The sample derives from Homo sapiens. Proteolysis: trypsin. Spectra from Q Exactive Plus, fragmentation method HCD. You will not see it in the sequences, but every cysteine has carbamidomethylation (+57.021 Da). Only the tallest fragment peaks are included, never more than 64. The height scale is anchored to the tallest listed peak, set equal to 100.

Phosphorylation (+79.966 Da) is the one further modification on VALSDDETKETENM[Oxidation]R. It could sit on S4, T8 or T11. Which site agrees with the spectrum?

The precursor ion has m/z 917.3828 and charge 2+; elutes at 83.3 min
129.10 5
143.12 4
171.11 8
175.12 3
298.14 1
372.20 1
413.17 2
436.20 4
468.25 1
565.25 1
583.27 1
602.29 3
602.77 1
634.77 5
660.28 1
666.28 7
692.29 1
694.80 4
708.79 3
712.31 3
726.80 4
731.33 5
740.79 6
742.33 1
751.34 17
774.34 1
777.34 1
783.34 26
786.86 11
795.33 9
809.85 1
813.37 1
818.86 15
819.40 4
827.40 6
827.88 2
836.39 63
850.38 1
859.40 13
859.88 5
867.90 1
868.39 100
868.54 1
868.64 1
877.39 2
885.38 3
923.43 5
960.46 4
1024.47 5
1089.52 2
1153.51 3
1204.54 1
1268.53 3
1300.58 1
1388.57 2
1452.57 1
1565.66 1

site: S4 | peptide: VALS[Phospho]DDETKETENM[Oxidation]R. S4 fits y10++ at 634.77, y8 at 1024.47 and y9 at 1153.51; the alternative, T8, fails to. Checked against y5 at 666.28, y6 at 795.33 and y7 at 923.43: S4 fits, no fit for T11.

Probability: 99%
Marked peaks:
a2 143.12
b2 171.11
y1 175.12
y3-CH4SO 372.20
y3 436.20
b5-H3PO4 468.25
y4 565.25
b6-H3PO4 583.27
y5-CH4SO 602.29
y10-CH4SO++ 602.77
y10++ 634.77
y5 666.28
y11++ 692.29
b7-H3PO4 712.31
y12-H3PO4++ 726.80
y6-CH4SO 731.33
y13-H3PO4++ 783.34
y6 795.33
b8-H3PO4 813.37
y14-H3PO4++ 818.86
prec-H3PO4++ 868.39
prec-CH4SO++ 885.38
y7 923.43
y8 1024.47
y9-CH4SO 1089.52
y9 1153.51
y10-CH4SO 1204.54
y10 1268.53
b12-H3PO4 1300.58
y12-H3PO4 1452.57
y13-H3PO4 1565.66